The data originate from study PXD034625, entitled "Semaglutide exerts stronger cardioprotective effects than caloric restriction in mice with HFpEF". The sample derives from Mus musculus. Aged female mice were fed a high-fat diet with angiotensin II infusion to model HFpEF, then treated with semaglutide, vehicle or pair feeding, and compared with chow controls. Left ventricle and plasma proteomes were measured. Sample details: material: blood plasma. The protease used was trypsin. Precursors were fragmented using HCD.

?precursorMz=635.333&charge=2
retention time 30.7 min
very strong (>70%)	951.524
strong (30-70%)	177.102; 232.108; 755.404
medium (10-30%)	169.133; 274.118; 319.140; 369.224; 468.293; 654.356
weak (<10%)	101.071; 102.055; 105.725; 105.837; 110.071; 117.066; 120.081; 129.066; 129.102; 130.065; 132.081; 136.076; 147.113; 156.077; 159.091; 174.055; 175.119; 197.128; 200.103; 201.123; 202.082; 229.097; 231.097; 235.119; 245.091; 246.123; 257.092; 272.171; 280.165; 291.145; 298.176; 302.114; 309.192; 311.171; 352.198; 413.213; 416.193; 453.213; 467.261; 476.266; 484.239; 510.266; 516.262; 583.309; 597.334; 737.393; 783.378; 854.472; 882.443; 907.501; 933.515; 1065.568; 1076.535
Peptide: (+57.02)-FNPVTGEVPPR
Posterior probability: 0.80
Other possibilities: none close
Precursor neutral mass: 1268.651 Da
Interpreted peaks: y9 at 951.524; a1 at 177.102; y7 at 755.404; b2 at 319.140; y3 at 369.224; y6 at 654.356; internal PV-CO at 169.133; y4 at 468.293; y8 at 854.472; y3-NH3 at 352.198; y9++ at 476.266; internal PV at 197.128; y10 at 1065.568; Imm-F at 120.081; y1 at 175.119; internal PVTGE at 484.239; y5 at 597.334; internal PVT at 298.176; y9-H2O++ at 467.261; a2 at 291.145; internal PVTGEV at 583.309; Imm-E at 102.055; b3 at 416.193; y9-H2O at 933.515; y7-H2O at 737.393; y2 at 272.171; internal NPV at 311.171; b2-NH3 at 302.114; internal PVT-H2O at 280.165; internal VT at 201.123